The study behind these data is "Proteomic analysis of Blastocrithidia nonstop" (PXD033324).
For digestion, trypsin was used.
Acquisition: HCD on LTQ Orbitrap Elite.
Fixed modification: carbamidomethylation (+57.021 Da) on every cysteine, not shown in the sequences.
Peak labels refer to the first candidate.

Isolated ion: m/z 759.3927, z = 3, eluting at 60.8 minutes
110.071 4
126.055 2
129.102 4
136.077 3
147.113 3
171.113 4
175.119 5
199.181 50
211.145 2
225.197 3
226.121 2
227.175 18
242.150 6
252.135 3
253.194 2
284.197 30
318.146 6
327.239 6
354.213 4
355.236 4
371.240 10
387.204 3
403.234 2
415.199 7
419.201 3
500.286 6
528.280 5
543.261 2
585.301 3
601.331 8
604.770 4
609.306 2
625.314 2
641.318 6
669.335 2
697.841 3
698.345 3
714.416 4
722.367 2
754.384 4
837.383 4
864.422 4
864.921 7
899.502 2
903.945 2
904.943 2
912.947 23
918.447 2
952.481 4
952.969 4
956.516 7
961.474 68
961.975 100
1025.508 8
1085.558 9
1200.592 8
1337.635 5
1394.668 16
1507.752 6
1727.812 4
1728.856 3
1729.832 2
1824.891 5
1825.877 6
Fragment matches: 175.119: y(1) | 371.240: y(3) | 500.286: y(4) | 601.331: y(5) | 714.416: y(6) | 899.502: y(8) | 956.516: y(9) | 1085.558: y(10) | 1200.592: y(11) | 1337.635: y(12) | 669.335: y(12)(2+) | 1394.668: y(13) | 697.841: y(13)(2+) | 1507.752: y(14) | 754.384: y(14)(2+) | 864.422: y(16)(2+) | 1824.891: y(17) | 912.947: y(17)(2+) | 961.474: y(18)(2+) | 1025.508: y(20)(2+) | 227.175: b(2) | 284.197: b(3) | 355.236: b(4) | 354.213: y(3)-NH3 | 903.945: y(17)-H2O(2+) | 952.481: y(18)-H2O(2+) | 952.969: y(18)-NH3(2+) | 199.181: a(2) | 327.239: a(4) | 171.113: int. IG | 226.121: int. GAP | 242.150: int. QL | 252.135: int. PPG | 318.146: int. PGY | 415.199: int. PPGY | 528.280: int. PPGYI | 585.301: int. PPGYIG | 625.314: int. PGYIGH | 110.071: imm. H | 136.077: imm. Y | 698.345: y(13)(2+) isotope | 864.921: y(16)(2+) isotope | 961.975: y(18)(2+) isotope
Peptide call: LIGAPPGYIGHDEGGQLTEPVR
ID confidence: confident
Molecular formula: C101H158N28O32
Bonds covered: 17 of 21
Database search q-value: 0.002
Precursor neutral mass: 2275.156 Da
Stretches of unproven order: G7-Y8, G15-Q16, P20-V21